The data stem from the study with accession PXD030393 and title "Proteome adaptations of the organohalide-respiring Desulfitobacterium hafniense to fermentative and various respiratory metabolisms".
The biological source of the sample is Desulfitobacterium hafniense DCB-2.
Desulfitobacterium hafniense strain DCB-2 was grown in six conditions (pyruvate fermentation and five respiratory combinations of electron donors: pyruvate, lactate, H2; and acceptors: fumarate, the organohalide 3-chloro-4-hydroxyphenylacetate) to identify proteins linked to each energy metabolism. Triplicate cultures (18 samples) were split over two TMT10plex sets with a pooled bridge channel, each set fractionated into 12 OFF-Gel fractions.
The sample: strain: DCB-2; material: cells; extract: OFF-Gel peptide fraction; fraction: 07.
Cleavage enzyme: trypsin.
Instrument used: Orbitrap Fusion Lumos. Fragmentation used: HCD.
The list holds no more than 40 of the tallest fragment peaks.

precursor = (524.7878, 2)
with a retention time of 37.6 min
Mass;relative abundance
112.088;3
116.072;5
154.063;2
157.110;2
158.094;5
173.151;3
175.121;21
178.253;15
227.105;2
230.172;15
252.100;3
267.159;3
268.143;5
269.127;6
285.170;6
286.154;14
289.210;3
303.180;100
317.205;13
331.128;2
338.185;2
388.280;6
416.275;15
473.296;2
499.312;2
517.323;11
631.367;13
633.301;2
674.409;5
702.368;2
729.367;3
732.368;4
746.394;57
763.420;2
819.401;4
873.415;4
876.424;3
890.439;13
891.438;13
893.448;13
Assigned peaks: 175.121 = y1 | 303.180 = y2 | 633.301 = y5 | 732.368 = y6 | 317.205 = b1 | 416.275 = b2 | 517.323 = b3 | 631.367 = b4 | 746.394 = b5 | 157.110 = y1-H2O | 158.094 = y1-NH3 | 285.170 = y2-H2O | 286.154 = y2-NH3 | 499.312 = b3-H2O | 729.367 = b5-NH3 | 289.210 = a1 | 388.280 = a2 | 331.128 = int. TND | 112.088 = R-NH3 immonium | 230.172 = cleaved tag
Candidate sequences: {"[+229.1629]-SVTNDQR": "almost certain, 99%"}
Theoretical neutral mass: 1047.5512 Da
Cleavages seen: 6 of 6
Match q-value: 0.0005